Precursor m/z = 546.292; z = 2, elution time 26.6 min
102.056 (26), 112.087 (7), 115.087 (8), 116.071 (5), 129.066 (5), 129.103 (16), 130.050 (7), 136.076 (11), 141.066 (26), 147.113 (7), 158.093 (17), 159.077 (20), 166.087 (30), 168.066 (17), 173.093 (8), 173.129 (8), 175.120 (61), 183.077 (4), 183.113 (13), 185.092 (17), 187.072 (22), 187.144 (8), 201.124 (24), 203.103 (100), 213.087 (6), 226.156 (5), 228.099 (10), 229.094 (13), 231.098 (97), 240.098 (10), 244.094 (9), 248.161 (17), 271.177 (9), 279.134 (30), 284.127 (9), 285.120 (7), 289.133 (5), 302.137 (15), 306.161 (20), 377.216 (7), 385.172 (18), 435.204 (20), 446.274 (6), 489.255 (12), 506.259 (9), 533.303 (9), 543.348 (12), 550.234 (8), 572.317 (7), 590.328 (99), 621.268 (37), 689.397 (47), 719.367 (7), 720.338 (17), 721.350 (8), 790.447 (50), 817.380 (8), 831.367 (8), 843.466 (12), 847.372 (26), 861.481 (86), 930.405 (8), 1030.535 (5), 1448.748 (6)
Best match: TEATVGSSALR [99%]
Mods: none
Formula: C44H78N14O18
Intensity explained: 62%
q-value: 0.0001
Observed mass: 1090.569 Da
Stretches of unproven order: T1-E2, S8-L10
Peaks accounted for:
mz,ion
102.056,immonium E
112.087,immonium R-NH3
141.066,SA-H2O internal
158.093,y1-NH3
159.077,SA internal
173.093,AT internal
173.129,TV-CO internal
175.120,y1
183.113,TV-H2O internal
201.124,TV internal
203.103,a2
213.087,b2-H2O
231.098,b2
271.177,y2-NH3
284.127,b3-H2O
302.137,b3
385.172,b4-H2O
446.274,y4
533.303,y5
572.317,y6-H2O
590.328,y6
689.397,y7
790.447,y8
843.466,y9-H2O
861.481,y9
Likely also present: GGEQVADEMR (2+, m/z 546.25): b3 244.094, y2 306.161, y3 435.204, y4 550.234, y5 621.268, y6 720.338

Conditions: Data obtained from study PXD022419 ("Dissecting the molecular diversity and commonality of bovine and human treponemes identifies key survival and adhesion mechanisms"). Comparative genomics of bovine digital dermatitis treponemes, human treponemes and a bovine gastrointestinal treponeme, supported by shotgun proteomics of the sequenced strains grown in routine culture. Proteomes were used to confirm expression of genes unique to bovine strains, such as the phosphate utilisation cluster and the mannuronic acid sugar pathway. The sample: organism: Treponema sp. T19; material: cell pellet. Protein cleavage by trypsin. Data acquired on Q Exactive.